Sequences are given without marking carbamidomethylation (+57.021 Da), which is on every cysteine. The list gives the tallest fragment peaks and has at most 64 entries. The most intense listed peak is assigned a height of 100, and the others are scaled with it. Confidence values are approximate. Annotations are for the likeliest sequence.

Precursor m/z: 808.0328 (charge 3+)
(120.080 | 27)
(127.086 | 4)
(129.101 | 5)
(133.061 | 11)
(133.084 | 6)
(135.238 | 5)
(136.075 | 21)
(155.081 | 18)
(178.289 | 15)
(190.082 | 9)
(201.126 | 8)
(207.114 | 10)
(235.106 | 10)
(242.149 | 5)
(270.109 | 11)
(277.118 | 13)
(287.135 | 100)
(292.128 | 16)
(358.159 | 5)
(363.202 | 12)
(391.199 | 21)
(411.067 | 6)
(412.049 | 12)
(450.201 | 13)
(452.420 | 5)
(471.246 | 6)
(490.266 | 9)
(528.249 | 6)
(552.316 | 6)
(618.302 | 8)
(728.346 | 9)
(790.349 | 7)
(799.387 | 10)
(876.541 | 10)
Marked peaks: 133.06 [y_1 +N] | 190.08 [y_2 +G] | 287.14 [y_3 +P] | 450.20 [y_4 +Y] | 235.11 [b_2 +AY] | 292.13 [b_3 +G] | 391.20 [b_4 +V] | 490.27 [b_5 +V] | 270.11 [y_3-NH3] | 207.11 [a_2] | 363.20 [a_4] | 127.09 [int. PG-CO] | 155.08 [int. PG] | 242.15 [int. AAV] | 277.12 [int. FE] | 120.08 [F immonium] | 136.08 [Y immonium]
Peptide call: AYGVVSMCIGTGMGAAAVFEYPGN (prob. 0.90)
Molecular formula: C106H160N26O33S3
Calculated monoisotopic mass: 2421.0803 Da
Matched intensity: 71%
Cleavages seen: 8 of 23
Precursor neutral mass: 2421.077 Da
Order taken from the database: A1-Y2, S6-E20

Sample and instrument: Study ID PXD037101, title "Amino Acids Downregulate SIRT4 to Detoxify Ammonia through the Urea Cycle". The sample under study is from Mus musculus. Conditions of this sample: material: liver; extract: carbamyl-lysine peptide immunoenrichment. Protease for the digest: trypsin. Data were collected with HCD fragmentation on Orbitrap Fusion Lumos.